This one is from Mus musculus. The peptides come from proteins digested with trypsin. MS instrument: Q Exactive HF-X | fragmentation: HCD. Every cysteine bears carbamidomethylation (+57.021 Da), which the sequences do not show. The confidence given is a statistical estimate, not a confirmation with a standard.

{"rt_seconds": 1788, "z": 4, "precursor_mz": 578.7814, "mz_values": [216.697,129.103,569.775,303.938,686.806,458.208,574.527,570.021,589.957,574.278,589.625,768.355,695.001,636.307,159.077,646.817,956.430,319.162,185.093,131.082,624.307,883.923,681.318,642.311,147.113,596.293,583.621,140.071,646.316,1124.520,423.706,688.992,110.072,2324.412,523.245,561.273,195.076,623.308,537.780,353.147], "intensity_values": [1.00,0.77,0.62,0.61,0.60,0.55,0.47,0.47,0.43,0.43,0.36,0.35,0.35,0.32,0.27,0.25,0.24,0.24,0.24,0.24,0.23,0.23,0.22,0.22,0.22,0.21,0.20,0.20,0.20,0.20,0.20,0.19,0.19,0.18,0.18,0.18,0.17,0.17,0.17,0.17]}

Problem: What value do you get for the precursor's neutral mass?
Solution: It comes to 2311.096 Da, via (m/z − 1.00728) × 4.

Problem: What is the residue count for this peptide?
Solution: Residue count: 24.

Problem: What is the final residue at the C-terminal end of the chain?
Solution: Lysine (K).

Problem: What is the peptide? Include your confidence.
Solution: QTGTGTPSKSDKPASTSGTGFGDK
Probability: 99%
Other candidates: none

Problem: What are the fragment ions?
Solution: y1-H2O at 129.103, y1 at 147.113, y3 at 319.162, y5 at 523.245, prec-H2O 4+ at 574.278, prec-NH3 4+ at 574.527, y18 3+ at 589.625, y18 3+ isotope at 589.957, y19 3+ at 623.308, y6 at 624.307, y20 3+ at 642.311, y7 at 681.318, y22 3+ at 695.001, y8 at 768.355, y18 2+ at 883.923, y10 at 956.430, y12 at 1124.520

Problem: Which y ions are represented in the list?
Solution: y1, y3, y5, y6, y7, y8, y10, y12, y18, y19, y20 and y22.

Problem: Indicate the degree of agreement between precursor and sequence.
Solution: The error is +1.6 ppm, given a calculated m/z of 578.7805.

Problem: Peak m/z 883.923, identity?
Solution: m/z: 883.923 | Ion: y18 2+ | Description: the last 18 residues (PSKSDKPASTSGTGFGDK), charge 2+